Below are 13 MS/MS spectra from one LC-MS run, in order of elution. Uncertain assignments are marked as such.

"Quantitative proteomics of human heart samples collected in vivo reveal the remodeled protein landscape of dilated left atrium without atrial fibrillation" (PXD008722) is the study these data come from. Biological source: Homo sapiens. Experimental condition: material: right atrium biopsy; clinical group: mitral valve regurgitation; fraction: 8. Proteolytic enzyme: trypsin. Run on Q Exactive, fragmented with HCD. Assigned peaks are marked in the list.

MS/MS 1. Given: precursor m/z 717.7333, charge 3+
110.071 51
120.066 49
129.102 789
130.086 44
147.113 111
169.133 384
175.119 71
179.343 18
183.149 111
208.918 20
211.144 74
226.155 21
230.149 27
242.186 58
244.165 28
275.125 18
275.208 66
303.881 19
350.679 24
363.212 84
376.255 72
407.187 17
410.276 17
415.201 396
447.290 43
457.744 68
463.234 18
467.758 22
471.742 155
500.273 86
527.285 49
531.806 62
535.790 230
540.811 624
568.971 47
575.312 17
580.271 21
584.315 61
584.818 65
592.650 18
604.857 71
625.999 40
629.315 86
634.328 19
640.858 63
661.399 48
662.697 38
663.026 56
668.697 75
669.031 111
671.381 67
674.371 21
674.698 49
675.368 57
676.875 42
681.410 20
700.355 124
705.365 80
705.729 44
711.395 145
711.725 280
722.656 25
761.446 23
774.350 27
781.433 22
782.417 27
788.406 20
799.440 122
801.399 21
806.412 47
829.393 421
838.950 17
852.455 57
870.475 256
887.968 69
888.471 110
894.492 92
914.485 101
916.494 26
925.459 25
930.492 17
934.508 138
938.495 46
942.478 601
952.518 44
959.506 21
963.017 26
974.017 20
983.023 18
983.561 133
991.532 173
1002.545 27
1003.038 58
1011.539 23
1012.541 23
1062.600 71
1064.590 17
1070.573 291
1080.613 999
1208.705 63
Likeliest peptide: unknown

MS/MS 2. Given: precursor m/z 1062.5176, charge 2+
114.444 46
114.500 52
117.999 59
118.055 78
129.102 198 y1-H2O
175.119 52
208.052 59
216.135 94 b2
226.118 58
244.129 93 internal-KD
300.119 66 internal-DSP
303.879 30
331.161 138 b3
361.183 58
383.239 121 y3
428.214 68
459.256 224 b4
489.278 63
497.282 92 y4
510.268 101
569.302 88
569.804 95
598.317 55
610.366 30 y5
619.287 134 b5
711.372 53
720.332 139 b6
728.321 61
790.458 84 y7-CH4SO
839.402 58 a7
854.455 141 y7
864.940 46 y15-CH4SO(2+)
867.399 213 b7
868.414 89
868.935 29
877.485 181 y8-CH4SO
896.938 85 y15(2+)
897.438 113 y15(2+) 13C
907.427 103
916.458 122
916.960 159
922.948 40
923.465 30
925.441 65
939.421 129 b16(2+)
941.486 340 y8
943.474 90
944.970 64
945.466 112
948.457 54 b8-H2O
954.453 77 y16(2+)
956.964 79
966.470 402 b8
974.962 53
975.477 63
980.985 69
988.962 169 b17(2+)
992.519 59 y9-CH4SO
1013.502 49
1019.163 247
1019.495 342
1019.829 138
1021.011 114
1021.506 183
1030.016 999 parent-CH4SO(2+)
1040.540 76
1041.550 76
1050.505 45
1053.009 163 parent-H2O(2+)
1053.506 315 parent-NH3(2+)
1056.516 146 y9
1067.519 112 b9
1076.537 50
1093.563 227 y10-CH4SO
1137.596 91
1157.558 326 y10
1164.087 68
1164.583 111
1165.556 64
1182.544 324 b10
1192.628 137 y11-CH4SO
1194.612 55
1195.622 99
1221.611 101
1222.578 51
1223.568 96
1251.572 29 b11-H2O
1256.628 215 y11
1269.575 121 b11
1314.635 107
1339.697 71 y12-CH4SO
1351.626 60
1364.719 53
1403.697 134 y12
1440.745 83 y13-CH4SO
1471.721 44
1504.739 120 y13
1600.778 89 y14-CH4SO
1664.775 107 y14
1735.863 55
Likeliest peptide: SKDKC[Carbamidomethyl]TFVTDSPM[Oxidation]LNHVK selected as M+1
Assignment confidence: highly likely
Matched intensity: 61%; Bond coverage: 15 of 17; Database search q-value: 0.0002; Taxon: Homo sapiens; Order not fixed by the main ion series: S1-K2, P12-M13

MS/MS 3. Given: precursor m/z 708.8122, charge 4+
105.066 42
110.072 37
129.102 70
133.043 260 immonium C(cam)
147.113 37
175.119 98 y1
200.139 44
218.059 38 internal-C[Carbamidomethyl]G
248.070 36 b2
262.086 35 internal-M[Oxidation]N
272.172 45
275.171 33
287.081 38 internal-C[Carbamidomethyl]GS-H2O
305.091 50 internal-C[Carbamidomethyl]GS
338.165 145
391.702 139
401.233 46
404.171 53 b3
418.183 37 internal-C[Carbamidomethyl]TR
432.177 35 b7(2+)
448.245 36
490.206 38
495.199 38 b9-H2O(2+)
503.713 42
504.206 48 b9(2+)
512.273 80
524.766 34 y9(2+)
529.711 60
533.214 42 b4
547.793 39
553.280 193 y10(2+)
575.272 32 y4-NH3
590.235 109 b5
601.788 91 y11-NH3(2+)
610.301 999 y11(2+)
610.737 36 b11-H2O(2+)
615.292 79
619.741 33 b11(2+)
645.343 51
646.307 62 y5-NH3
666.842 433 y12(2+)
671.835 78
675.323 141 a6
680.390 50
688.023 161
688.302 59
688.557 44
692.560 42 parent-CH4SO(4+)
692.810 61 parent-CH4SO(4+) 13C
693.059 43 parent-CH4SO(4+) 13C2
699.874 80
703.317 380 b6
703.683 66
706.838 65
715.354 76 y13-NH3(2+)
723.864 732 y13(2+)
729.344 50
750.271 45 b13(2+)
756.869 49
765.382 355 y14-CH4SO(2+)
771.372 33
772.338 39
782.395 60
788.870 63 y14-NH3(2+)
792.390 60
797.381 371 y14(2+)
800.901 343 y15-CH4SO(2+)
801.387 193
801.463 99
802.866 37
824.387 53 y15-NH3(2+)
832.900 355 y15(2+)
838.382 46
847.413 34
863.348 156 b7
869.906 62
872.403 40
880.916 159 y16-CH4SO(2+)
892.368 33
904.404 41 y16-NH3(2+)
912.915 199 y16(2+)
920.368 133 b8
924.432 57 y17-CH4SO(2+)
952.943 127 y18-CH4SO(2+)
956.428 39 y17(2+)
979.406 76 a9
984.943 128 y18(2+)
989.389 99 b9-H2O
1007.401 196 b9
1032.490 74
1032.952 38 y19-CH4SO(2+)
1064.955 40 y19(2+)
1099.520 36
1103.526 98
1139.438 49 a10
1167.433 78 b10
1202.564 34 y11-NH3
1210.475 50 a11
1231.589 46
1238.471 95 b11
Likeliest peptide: SC[Carbamidomethyl]REGIC[Carbamidomethyl]GSC[Carbamidomethyl]AM[Oxidation]NINGGNTLAC[Carbamidomethyl]TRR selected as M+1
Assignment confidence: almost certain
Matched intensity: 74%; Bond coverage: 16 of 24; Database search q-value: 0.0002; Taxon: Homo sapiens; Order not fixed by the main ion series: S1-C2, G17-R24

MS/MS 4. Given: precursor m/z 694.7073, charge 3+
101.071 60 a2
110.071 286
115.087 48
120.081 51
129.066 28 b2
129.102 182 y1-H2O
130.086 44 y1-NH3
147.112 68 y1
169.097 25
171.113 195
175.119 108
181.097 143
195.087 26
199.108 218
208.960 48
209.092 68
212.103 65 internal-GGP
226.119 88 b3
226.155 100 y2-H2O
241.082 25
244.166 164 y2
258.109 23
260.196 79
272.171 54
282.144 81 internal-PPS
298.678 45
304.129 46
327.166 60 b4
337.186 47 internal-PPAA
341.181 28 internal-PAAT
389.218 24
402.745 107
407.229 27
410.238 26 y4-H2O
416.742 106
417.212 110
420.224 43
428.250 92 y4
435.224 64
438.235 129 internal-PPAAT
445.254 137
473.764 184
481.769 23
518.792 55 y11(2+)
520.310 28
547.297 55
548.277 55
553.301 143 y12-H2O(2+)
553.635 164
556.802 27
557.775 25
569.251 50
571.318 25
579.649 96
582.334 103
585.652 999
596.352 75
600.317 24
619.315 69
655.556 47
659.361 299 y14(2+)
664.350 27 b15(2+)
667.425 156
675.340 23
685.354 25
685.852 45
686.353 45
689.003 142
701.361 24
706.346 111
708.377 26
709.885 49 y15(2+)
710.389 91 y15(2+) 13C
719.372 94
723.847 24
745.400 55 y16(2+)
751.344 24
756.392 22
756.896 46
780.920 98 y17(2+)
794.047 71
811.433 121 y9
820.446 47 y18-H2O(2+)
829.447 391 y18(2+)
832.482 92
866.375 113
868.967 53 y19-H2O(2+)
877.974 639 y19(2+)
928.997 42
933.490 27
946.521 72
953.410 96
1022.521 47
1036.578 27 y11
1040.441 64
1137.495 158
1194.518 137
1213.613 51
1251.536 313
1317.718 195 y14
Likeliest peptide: GAPTPPAATPPSPKGGPATPSPK selected as M+1
Assignment confidence: almost certain
Matched intensity: 36%; Bond coverage: 14 of 22; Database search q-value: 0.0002; Taxon: Homo sapiens; Order not fixed by the main ion series: G1-A2, P10-S12, P13-K14, G16-T19, P20-S21

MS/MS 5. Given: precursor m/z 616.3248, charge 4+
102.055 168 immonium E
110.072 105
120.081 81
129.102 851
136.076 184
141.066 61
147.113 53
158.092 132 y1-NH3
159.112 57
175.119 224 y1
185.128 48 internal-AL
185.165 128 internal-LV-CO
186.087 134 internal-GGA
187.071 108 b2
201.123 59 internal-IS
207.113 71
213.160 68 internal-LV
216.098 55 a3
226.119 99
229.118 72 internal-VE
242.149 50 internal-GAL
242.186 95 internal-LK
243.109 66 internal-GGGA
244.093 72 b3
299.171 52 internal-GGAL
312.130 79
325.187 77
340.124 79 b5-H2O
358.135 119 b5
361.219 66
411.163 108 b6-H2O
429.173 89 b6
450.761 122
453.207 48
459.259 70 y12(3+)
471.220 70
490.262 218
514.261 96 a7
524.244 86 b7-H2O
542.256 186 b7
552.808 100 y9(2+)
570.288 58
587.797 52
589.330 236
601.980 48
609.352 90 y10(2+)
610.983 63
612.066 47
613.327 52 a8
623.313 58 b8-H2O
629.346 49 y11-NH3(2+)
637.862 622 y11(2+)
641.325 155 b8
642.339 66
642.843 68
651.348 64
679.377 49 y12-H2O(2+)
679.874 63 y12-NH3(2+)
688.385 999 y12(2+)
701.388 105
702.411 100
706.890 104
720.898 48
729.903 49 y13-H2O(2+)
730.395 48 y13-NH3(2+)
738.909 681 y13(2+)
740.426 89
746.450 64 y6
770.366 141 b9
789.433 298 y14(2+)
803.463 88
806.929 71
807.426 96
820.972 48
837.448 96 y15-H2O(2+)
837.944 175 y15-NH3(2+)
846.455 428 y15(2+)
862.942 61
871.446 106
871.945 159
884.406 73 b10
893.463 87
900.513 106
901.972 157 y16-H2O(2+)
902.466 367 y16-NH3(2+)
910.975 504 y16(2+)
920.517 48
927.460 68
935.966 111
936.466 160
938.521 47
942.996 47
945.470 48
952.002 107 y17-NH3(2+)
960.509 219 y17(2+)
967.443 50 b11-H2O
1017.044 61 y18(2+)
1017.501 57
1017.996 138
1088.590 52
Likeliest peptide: AN[Deamidated]GGGALVENTTTGISRDTQTLKR selected as M+1
Assignment confidence: highly likely
Matched intensity: 62%; Bond coverage: 15 of 23; Taxon: Homo sapiens; Order not fixed by the main ion series: A1-N2, S16-D18, T19-K23

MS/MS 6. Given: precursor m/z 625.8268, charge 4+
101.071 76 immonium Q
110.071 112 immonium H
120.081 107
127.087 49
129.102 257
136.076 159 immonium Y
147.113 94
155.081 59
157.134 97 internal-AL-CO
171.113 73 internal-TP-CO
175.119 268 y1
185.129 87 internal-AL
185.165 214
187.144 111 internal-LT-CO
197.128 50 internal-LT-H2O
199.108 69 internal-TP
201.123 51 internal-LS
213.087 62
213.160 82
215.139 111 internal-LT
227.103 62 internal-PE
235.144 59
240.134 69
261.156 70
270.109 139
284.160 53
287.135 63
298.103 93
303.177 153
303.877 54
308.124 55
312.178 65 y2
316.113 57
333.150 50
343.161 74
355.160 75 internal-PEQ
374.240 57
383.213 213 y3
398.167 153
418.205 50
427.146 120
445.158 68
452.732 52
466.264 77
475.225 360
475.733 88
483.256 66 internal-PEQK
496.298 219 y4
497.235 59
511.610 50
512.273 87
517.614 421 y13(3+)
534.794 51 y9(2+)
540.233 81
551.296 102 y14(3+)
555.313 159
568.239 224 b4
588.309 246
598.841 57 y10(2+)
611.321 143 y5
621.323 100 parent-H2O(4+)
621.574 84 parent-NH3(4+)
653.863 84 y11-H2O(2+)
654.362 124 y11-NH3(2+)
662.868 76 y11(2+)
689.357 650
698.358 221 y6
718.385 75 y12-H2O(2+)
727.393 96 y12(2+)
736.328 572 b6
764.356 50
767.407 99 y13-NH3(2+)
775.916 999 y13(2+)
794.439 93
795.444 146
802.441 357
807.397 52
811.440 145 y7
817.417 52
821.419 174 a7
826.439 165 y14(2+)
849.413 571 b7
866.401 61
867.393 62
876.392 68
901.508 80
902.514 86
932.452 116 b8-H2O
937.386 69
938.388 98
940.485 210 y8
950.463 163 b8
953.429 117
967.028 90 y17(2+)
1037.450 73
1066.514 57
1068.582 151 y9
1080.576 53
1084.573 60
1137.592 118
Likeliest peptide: P[Oxidation]YQYPALTPEQKKELSDIAHR
Assignment confidence: more likely than not

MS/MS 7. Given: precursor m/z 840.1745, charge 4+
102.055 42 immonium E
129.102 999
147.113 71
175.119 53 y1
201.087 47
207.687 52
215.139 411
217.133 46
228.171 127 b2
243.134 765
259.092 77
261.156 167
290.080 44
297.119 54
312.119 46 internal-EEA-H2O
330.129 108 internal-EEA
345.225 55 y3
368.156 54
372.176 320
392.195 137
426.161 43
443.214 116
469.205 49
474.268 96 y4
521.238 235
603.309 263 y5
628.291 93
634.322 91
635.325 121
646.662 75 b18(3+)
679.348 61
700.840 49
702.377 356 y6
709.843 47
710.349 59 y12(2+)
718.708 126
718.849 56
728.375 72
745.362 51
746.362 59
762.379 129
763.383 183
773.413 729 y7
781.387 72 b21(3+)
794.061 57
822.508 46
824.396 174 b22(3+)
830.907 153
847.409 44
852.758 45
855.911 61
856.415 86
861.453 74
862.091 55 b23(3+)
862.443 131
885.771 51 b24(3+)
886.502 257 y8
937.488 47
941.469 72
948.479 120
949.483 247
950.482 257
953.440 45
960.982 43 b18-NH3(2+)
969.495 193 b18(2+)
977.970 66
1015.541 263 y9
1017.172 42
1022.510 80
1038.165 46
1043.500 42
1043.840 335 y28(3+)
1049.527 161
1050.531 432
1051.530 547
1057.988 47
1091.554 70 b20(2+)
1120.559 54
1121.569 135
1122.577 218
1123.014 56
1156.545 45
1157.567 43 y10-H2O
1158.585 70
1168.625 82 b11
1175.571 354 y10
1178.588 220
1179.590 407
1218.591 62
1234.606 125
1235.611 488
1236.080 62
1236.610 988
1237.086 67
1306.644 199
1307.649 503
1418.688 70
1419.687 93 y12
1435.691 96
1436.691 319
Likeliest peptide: VKPDRTGVVTDGVKHSM[Oxidation]NPFC[Carbamidomethyl]EIAVEEAVR selected as M+1
Assignment confidence: highly likely
Matched intensity: 26%; Bond coverage: 12 of 29; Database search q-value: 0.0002; Taxon: Homo sapiens; Order not fixed by the main ion series: V1-K2, P3-D11, G12-N18, P19-F20, A28-V29

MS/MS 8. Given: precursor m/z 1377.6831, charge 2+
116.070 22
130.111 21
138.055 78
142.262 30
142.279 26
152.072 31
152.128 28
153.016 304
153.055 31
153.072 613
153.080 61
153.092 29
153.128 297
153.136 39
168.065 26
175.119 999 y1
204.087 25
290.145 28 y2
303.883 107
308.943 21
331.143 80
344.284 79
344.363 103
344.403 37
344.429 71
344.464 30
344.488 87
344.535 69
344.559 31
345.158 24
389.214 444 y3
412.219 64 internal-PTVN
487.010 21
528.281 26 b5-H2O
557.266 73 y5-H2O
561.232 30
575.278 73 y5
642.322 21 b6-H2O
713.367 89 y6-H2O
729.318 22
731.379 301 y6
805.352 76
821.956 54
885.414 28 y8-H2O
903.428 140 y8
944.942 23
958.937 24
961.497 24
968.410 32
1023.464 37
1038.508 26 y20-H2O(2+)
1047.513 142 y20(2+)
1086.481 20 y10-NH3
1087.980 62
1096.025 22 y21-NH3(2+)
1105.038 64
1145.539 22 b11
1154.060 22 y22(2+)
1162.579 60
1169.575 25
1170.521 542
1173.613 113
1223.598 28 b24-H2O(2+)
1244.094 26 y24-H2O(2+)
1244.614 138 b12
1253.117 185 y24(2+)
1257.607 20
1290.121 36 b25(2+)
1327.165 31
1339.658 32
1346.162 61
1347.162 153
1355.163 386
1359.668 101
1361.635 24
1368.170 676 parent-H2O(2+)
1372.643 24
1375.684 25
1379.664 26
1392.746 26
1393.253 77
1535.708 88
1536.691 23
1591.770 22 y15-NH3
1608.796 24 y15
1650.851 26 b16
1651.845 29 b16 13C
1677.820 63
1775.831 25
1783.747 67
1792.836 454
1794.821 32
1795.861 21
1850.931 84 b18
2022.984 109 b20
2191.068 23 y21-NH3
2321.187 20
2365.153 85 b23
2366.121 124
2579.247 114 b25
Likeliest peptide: TFPTVNPTTGEVIGHVAEGDRADVDR selected as M+1
Assignment confidence: almost certain
Matched intensity: 43%; Bond coverage: 12 of 25; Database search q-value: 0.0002; Taxon: Homo sapiens; Order not fixed by the main ion series: T1-F2, P3-T4, V5-N6, P7-E11, I13-V16, A17-E18, G19-D20, A22-D23

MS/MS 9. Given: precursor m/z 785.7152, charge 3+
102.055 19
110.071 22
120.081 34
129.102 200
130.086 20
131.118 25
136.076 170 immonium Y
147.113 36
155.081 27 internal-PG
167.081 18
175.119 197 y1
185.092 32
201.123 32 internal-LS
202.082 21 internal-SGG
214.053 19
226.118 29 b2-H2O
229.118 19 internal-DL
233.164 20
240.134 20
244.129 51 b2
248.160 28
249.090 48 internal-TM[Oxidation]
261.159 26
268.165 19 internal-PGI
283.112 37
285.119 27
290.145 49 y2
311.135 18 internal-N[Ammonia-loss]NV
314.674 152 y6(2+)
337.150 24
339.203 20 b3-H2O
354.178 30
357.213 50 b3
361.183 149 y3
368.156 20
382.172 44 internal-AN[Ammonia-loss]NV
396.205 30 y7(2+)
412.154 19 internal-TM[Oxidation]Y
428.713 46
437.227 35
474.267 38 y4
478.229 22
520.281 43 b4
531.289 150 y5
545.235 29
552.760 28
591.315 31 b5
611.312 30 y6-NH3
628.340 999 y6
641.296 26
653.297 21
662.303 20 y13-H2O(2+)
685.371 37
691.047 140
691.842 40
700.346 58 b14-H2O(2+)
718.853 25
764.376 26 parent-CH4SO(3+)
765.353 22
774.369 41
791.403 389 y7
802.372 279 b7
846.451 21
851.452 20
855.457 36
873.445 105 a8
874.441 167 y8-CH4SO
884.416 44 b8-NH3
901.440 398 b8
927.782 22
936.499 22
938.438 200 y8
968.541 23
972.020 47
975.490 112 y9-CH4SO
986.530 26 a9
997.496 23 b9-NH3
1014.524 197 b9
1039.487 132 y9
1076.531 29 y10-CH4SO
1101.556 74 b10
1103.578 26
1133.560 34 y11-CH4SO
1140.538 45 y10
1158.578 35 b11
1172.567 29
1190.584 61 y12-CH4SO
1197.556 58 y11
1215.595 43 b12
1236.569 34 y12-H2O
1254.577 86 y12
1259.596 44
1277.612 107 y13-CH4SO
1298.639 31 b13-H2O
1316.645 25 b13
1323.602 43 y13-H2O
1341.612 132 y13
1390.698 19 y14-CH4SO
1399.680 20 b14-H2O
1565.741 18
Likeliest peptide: KDLYAN[Ammonia-loss]NVLSGGTTM[Oxidation]YPGIADR
Assignment confidence: less likely
Alternatives: KDLYANN[Ammonia-loss]VLSGGTTM[Oxidation]YPGIADR - less likely
These differ only in where the modification sits.

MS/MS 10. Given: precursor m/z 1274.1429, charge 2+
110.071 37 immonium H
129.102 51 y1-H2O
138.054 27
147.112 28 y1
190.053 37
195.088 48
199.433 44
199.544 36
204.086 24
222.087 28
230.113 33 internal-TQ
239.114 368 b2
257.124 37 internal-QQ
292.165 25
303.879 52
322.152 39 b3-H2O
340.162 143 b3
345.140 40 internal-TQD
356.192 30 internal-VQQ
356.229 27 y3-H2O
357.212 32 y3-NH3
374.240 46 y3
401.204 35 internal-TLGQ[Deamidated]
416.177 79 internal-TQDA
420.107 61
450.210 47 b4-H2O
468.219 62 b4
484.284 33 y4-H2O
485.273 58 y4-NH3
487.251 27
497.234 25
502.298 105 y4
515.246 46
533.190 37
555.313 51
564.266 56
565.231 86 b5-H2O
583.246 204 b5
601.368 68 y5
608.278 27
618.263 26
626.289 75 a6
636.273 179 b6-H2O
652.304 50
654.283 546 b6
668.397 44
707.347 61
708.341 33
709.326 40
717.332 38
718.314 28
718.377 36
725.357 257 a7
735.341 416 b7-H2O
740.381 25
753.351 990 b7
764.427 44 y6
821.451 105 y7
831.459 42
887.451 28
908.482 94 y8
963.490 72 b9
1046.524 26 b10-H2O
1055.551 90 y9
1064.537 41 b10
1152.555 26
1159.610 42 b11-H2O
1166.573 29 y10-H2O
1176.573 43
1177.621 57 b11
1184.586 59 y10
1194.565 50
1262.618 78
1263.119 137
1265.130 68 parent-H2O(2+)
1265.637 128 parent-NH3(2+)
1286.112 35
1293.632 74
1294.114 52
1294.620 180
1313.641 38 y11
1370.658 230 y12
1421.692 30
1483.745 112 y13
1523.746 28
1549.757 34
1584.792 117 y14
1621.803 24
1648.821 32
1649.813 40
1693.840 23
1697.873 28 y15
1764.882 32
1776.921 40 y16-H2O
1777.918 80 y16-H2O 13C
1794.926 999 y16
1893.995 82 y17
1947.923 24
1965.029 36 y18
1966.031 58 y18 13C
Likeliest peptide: THTQDAVPLTLGQ[Deamidated]EFSGYVQQVK
Assignment confidence: almost certain
Precursor error: +2.3 ppm; Matched intensity: 77%; Bond coverage: 20 of 22; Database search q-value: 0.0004; Taxon: Homo sapiens; Order not fixed by the main ion series: T1-H2, Q21-V22

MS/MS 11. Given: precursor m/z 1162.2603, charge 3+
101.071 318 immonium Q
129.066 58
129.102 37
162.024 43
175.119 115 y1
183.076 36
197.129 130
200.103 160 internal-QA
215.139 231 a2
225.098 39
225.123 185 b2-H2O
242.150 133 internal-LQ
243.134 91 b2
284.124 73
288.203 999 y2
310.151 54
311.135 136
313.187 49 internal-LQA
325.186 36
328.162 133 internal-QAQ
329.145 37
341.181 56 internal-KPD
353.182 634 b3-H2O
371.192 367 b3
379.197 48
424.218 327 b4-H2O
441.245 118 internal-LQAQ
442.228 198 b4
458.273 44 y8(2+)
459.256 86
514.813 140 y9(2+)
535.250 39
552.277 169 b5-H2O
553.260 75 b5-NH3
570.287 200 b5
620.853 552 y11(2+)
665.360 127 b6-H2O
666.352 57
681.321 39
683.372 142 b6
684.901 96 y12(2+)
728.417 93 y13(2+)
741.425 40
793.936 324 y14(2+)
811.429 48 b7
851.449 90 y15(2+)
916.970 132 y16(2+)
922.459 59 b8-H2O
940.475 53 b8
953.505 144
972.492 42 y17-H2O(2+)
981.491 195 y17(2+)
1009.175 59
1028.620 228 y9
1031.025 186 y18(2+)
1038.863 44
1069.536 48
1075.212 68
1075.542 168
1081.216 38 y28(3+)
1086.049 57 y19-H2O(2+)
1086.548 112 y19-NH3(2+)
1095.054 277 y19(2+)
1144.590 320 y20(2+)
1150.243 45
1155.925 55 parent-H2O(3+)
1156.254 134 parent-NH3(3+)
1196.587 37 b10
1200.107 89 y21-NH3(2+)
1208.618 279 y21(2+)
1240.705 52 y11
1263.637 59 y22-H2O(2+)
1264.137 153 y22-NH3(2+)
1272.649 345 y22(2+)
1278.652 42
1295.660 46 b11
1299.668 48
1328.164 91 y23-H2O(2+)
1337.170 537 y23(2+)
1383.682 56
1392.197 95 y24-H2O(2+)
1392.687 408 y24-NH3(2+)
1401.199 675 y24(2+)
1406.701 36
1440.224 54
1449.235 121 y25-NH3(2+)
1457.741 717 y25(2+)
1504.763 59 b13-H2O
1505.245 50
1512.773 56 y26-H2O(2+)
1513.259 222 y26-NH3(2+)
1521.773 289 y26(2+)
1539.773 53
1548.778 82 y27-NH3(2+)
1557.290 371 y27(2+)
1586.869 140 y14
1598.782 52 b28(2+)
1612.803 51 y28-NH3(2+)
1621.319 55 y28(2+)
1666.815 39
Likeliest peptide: ELQAQLQEQQVQVEMDMSKPDLTAALRDIR selected as M+1
Assignment confidence: almost certain
Matched intensity: 87%; Bond coverage: 22 of 29; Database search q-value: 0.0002; Taxon: Homo sapiens; Order not fixed by the main ion series: E1-L2, P20-D21, T23-D28

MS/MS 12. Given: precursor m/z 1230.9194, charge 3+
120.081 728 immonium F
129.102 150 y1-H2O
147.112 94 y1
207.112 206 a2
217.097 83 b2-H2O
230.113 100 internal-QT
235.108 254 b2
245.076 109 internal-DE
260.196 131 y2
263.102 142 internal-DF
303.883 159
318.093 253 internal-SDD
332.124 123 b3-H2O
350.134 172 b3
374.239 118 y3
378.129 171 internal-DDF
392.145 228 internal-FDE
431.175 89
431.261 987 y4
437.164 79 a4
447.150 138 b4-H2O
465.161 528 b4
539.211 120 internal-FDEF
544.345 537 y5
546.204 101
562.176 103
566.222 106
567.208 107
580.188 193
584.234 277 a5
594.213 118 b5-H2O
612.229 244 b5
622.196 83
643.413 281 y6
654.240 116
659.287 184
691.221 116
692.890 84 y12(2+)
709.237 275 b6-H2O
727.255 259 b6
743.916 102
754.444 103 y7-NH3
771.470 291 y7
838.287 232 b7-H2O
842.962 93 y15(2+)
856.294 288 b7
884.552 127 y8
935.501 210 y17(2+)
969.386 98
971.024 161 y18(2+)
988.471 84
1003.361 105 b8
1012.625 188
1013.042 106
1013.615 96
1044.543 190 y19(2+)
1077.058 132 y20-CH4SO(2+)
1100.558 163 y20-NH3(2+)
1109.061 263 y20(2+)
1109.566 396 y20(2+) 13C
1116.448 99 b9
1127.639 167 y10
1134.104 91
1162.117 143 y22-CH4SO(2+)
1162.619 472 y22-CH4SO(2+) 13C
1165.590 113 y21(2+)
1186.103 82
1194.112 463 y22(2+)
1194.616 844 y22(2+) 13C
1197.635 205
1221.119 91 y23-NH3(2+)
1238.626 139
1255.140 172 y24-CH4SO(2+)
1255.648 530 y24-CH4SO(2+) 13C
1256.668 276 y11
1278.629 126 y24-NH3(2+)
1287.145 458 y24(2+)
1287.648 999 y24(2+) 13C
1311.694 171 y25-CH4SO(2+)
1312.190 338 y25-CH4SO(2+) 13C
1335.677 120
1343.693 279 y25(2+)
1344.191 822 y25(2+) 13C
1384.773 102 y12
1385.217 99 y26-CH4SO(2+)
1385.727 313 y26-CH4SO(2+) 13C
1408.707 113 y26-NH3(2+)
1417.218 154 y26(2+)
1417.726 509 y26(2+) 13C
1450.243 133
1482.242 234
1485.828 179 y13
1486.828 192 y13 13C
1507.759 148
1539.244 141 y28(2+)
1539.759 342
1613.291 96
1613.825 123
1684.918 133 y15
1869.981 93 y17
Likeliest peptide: FSDDFDEFLDAGIEM[Oxidation]AGQAQTKEDQIQVIGNLK selected as M+2
Assignment confidence: almost certain
Matched intensity: 83%; Bond coverage: 27 of 32; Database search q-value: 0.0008; Taxon: Homo sapiens; Order not fixed by the main ion series: F1-S2, D10-A11, G17-Q18, A19-Q20, D24-Q25

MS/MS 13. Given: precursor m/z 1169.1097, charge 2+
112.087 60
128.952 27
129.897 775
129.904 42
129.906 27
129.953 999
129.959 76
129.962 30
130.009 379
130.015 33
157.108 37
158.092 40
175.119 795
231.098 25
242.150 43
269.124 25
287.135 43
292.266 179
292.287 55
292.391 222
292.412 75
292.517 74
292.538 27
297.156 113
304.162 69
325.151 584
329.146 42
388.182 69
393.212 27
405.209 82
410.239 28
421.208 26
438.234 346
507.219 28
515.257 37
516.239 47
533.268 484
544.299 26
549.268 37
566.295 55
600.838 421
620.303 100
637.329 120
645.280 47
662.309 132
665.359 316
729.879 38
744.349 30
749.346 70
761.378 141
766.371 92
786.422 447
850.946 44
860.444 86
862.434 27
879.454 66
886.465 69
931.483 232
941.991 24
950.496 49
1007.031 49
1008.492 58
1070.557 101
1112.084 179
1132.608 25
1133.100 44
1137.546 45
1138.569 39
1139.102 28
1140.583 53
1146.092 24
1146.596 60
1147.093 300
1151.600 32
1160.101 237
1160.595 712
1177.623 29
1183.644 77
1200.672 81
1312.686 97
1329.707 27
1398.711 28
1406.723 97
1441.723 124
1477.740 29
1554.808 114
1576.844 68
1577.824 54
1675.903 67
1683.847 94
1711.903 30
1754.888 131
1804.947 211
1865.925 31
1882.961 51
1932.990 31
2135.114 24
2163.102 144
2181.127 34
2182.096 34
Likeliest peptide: no confident match